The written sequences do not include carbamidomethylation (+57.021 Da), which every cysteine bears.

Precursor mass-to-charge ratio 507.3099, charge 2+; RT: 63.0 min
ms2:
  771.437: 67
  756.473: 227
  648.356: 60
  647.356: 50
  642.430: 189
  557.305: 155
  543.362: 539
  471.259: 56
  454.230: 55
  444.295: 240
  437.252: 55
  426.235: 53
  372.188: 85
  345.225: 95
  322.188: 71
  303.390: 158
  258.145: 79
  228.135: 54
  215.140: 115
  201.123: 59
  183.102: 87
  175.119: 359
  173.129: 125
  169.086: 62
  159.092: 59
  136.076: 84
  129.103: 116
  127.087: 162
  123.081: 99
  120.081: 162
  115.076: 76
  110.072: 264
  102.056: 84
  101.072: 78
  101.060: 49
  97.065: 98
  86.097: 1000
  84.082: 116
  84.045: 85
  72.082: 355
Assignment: SGLNVVVGLR - 99%
Molecular formula: C44H80N14O13
Calculated monoisotopic mass: 1012.6029 Da
Error: +2.3 ppm
Share of listed intensity explained: 56%
Bonds covered: 6 of 9
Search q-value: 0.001
From protein: Ketol-acid reductoisomerase (NADP(+)) (ilvC, Q6LZH4)
Residues: 38-47
Protein's organism: Methanococcus maripaludis
Neutral mass: 1012.605 Da
Termini: one end was not made by the enzyme
Residues the ladder does not order: S1-L3, G8-L9
Ion assignments:
Imm-V 72.082
Imm-L/I 86.097
y1 175.119
int(LN) 228.135
b3 258.145
y3 345.225
b4 372.188
y4 444.295
b5-NH3 454.230
b5 471.259
y5 543.362
y6 642.430
y7 756.473

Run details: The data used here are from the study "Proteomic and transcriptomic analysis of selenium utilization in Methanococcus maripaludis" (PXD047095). organism=Methanococcus maripaludis. Recorded for this sample: strain: JJ (DSM 2067); genome: CP026606; material: cells; medium: McSe medium. Enzymatic digestion was performed using trypsin. Recorded with HCD fragmentation (instrument: Q Exactive).